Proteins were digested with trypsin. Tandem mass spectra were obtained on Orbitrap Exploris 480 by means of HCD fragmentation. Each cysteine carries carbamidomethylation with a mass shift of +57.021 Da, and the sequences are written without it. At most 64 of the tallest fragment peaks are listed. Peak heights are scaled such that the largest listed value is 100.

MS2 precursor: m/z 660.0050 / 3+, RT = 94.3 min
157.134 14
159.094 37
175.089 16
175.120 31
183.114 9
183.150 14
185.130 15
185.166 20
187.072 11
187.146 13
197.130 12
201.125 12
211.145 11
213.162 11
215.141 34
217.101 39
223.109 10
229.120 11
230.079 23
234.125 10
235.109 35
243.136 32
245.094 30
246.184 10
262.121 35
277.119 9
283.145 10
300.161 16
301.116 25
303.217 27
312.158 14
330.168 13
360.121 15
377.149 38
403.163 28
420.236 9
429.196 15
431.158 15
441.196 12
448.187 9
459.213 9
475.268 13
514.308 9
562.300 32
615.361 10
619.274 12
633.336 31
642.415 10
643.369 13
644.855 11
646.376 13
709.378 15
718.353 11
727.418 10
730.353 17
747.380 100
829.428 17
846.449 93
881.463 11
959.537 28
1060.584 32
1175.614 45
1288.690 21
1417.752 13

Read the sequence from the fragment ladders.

The precursor's neutral mass is 1976.993 Da, given m/z 660.0050 and charge 3+.

Series: y; read from: C-terminus; start: water plus a proton (19.018):
y2 303.217: +284.199 = a gap that may be K + R (this step gives no order)
y4 475.268: +172.051 = a gap that may be D + G (this step gives no order)
y5 562.300: +87.032 = S
y6 633.336: +71.036 = A
y7 747.380: +114.044 = N
y8 846.449: +99.069 = V
y9 959.537: +113.088 = L/I
y10 1060.584: +101.047 = T
y11 1175.614: +115.030 = D
y12 1288.690: +113.076 = L/I
y13 1417.752: +129.062 = E
Last y ion to MH+: 560.25 = a gap (residues unknown)

From the N-terminus, the b series, with one proton (1.007) as its origin:
b2 262.121: +261.114 = a gap that may be F + N (this step gives no order)
b3 377.149: +115.028 = D
b4 448.187: +71.038 = A

Between the cleavages of b 448.187 and y 1417.752, by the precursor mass: 113.07 = L/I

From these steps alone: [gap 261.114]DALELDTLVNAS[gap 172.051][gap 284.199]. L is written for L/I.

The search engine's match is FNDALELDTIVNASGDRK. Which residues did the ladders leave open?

The gap of 261.114 is FN, calculated 261.111.
The gap of 172.051 is GD, calculated 172.048.
The gap of 284.199 is RK, calculated 284.196.
The whole peptide comes to 1976.980 Da, against 1976.993 measured.

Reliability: 99%
Identified fragments: AL-CO internal at 157.134, AL internal at 185.130, IV-CO internal at 185.166, DA internal at 187.072, TI-CO internal at 187.146, TI-H2O internal at 197.130, LD-CO internal at 201.125, IV internal at 213.162, TI internal at 215.141, LD internal at 229.120, ND internal at 230.079, a(2)+ at 234.125, LE internal at 243.136, b(2)-NH3+ at 245.094, b(2)+ at 262.121, DAL internal at 300.161, NDA internal at 301.116, y(2)+ at 303.217, LDT-H2O internal at 312.158, LDT internal at 330.168, b(3)-NH3+ at 360.121, b(3)+ at 377.149, b(4)-NH3+ at 431.158, b(4)+ at 448.187, ELDT internal at 459.213, y(4)+ at 475.268, y(5)+ at 562.300, y(6)+ at 633.336, y(12)++ at 644.855, y(13)++ at 709.378, y(7)-NH3+ at 730.353, y(7)+ at 747.380, y(8)-NH3+ at 829.428, y(8)+ at 846.449, y(9)+ at 959.537, y(10)+ at 1060.584, y(11)+ at 1175.614, y(12)+ at 1288.690, y(13)+ at 1417.752